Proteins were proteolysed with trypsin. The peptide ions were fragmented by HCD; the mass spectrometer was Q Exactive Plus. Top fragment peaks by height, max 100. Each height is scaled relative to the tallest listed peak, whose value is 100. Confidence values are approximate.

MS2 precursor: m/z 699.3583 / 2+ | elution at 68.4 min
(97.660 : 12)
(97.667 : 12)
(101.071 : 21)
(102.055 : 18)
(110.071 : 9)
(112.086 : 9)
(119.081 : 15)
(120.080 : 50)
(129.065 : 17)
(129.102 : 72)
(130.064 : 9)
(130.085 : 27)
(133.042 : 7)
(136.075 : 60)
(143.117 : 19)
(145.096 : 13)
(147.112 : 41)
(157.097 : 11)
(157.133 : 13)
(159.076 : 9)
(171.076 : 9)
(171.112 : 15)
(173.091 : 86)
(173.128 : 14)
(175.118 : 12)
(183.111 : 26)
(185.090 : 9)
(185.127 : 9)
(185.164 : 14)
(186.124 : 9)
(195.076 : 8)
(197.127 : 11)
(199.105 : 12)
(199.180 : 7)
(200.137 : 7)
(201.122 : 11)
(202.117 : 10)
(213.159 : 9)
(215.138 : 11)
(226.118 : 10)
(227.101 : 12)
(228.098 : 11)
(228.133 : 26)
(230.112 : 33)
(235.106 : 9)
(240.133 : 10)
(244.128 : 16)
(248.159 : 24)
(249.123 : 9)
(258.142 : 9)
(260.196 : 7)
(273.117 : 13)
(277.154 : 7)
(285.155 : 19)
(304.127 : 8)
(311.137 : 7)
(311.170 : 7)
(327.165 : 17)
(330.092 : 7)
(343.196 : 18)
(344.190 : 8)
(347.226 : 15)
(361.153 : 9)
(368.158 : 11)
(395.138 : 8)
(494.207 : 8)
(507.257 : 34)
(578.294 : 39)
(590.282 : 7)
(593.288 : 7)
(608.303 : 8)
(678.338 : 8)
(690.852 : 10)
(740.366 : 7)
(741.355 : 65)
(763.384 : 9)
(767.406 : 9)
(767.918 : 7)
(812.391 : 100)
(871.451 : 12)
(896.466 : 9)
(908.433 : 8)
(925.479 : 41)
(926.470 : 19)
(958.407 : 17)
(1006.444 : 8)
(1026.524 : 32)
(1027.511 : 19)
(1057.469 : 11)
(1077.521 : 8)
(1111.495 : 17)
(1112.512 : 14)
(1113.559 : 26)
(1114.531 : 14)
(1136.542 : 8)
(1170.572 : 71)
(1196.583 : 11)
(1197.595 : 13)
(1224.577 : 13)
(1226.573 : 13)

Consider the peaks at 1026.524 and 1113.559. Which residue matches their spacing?
Gap of 87.035 observed, consistent with residue mass 87.032 for serine (S).

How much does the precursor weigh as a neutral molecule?
It is 1396.702 Da, since (m/z − 1.00728) × 2 gives that value.

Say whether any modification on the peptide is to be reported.
Yes; carbamidomethylation on C11.

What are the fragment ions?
{"y1": 147.112, "y2": 248.159, "y3": 347.226, "y4": 507.257, "y5": 578.294, "y6": 741.355, "y7": 812.391, "y8": 925.479, "y9": 1026.524, "y10": 1113.559, "y11": 1170.572, "b2": 129.065, "b3": 228.133, "b4": 285.155, "y1-H2O": 129.102, "y1-NH3": 130.085, "a2": 101.071, "a3": 200.137, "internal VGS-H2O": 226.118, "internal VGS": 244.128, "internal C(cam)VT": 361.153, "internal YAC(cam)": 395.138, "internal YAC(cam)V": 494.207, "C(cam) immonium": 133.042, "Y immonium": 136.075}

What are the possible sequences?
GAVGSTLAYAC(cam)VTK
Conf.: secure, 99%
Other contenders: none close

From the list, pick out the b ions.
b2, b3 and b4.